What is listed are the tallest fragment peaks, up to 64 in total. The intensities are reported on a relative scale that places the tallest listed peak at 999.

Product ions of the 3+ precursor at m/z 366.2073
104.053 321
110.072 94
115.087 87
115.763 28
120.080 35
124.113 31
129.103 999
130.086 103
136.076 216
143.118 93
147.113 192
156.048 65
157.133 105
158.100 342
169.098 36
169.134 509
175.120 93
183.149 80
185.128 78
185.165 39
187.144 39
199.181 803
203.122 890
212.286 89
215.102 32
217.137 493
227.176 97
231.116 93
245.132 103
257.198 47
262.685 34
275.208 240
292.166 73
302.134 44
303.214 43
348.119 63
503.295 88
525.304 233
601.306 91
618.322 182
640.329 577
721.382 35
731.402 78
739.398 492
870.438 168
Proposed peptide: IIMVDSYKK (0.65) or LIMVDSYKK (0.30)
Mass alone cannot separate the I and L versions.
Measured neutral mass: 1095.600 Da
Explained peaks, assuming the first: 147.113 (y1), 275.208 (y2), 525.304 (y4), 640.329 (y5), 739.398 (y6), 870.438 (y7), 227.176 (b2), 129.103 (y1-H2O), 130.086 (y1-NH3), 257.198 (y2-H2O), 721.382 (y6-H2O), 199.181 (a2), 203.122 (internal MV-CO), 215.102 (internal VD), 217.137 (internal IM-CO), 231.116 (internal MV), 245.132 (internal IM), 292.166 (internal YK), 302.134 (internal VDS), 104.053 (imm M), 136.076 (imm Y)

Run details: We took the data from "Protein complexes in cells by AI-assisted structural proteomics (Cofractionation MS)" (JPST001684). Species: Bacillus subtilis subsp. subtilis str. 168. The sample: strain: 168. Proteins were subjected to digestion with trypsin. Spectra from Q Exactive.